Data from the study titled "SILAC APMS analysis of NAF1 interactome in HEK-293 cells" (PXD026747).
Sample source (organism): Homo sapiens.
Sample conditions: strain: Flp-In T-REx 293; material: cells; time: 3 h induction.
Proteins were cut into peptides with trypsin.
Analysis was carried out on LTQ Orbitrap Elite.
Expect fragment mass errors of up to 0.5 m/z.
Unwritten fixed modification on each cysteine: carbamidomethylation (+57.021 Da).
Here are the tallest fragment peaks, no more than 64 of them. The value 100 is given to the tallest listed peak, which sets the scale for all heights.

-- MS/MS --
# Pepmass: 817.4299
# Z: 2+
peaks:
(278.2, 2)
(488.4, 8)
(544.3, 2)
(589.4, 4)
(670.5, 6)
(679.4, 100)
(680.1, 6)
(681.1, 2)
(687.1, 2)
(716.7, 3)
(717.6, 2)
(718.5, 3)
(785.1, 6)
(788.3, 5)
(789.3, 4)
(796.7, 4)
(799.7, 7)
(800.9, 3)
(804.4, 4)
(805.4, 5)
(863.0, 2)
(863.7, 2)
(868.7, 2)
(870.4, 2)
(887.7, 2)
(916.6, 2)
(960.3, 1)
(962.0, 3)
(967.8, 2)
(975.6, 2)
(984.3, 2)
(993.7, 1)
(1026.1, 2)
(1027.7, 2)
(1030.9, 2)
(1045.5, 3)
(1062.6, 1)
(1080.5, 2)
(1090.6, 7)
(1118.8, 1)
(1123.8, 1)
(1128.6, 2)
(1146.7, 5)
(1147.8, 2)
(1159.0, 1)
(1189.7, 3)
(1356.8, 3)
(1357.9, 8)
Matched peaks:
ion	m/z
y4	488.4
y5 +T	589.4
y6 +E	718.5
y8 +EQ	975.6
y9 +D	1090.6
y10 +V	1189.7
y12 +PA	1357.9
y12(2+)	679.4
b5	544.3
b7 +DE	788.3
b8 +Q	916.6
b9 +E	1045.5
b10 +T	1146.7
b12 +PL	1356.8
b10-H2O	1128.6
b10 iso1	1147.8
Ranked matches:
1) LYPAVDEQETPLPR(+6.02) | firm, 99%
Mods: a heavy SILAC label on R14; Molecular formula: C67[13C]6H114N18O24; Calculated monoisotopic mass: 1632.8455 Da; Precursor mass error: -0.1 ppm; Cleavages seen: 9 of 13; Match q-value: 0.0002; Protein match: Ran-binding protein 9 (RANBP9, Q96S59); Precursor neutral mass: 1632.845 Da; Order not shown by the fragments: L1-Y2, P3-A4, P11-L12, P13-R14